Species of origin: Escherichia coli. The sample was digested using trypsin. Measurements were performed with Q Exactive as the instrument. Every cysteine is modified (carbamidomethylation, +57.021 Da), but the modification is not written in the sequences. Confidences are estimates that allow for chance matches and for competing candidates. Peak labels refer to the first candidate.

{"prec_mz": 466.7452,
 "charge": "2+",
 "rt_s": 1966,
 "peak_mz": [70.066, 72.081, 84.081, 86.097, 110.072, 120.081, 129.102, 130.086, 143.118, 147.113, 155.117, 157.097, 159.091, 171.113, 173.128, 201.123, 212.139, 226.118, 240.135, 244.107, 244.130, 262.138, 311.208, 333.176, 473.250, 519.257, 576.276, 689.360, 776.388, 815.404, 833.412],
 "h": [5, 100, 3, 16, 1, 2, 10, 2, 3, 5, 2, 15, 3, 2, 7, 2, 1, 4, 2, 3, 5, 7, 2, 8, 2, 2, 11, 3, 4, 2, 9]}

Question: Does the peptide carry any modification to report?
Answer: Yes, report deamidation on N8.

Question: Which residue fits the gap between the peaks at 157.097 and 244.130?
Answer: Gap of 87.033 observed, consistent with residue mass 87.032 for serine (S).

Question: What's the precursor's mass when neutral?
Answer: Result 931.476 Da; calc: (m/z − 1.00728) × 2.

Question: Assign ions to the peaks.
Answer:
72.08 → imm. V
84.08 → imm. K-NH3
86.10 → imm. L/I
129.10 → a2
130.09 → y1-NH3
143.12 → internal-LG-CO
147.11 → y1
157.10 → b2
159.09 → imm. W
171.11 → internal-LG
173.13 → internal-SL-CO
201.12 → internal-SL
226.12 → b3-H2O
244.11 → internal-GW
244.13 → b3
262.14 → y2
333.18 → y3
519.26 → y4
576.28 → y5
689.36 → y6
776.39 → y7
815.40 → y8-H2O
833.41 → y8

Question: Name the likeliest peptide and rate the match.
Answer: VGSLGWAN(+0.98)K, probability 0.99

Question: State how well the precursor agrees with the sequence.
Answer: Since the calculated m/z is 466.7454, the error works out to -0.5 ppm.

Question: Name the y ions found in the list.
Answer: y1, y2, y3, y4, y5, y6, y7 and y8.